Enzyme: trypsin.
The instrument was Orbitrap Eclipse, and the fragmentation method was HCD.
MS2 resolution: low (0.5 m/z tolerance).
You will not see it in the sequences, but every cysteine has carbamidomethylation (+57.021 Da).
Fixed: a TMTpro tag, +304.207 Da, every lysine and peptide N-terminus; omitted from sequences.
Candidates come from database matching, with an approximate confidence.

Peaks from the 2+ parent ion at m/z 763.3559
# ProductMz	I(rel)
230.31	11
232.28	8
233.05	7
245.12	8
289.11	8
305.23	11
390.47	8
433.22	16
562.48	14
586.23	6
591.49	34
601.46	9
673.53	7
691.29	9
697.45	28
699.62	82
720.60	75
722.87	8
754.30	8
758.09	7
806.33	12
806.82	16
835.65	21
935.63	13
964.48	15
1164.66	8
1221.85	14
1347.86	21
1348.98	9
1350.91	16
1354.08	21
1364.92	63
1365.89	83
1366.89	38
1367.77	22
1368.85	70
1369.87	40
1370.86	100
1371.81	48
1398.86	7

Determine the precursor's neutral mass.
First m/z − 1.00728, then × 2: 1524.697 Da.

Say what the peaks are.
ion	m/z
y(2)+ +GR	232.28
y(3)+ +G	289.11
y(4)+ +T	390.47
y(6)+ +SN	591.49
y(7)+ +E	720.60
y(8)+ +D	835.65
y(9)+ +E	964.48
y(11)+ +AE	1164.66
b(2)+ +GA	433.22
b(3)+ +E	562.48
b(4)+ +E	691.29
b(5)+ +D	806.82
b(6)+ +E	935.63
b(4)-H2O+	673.53

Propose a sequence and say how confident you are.
GAEEDESNTGGR
Estimated confidence: confident
Other candidates: n/a

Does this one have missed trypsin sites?
Missed cleavages: none.

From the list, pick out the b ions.
b2, b3, b4, b5 and b6.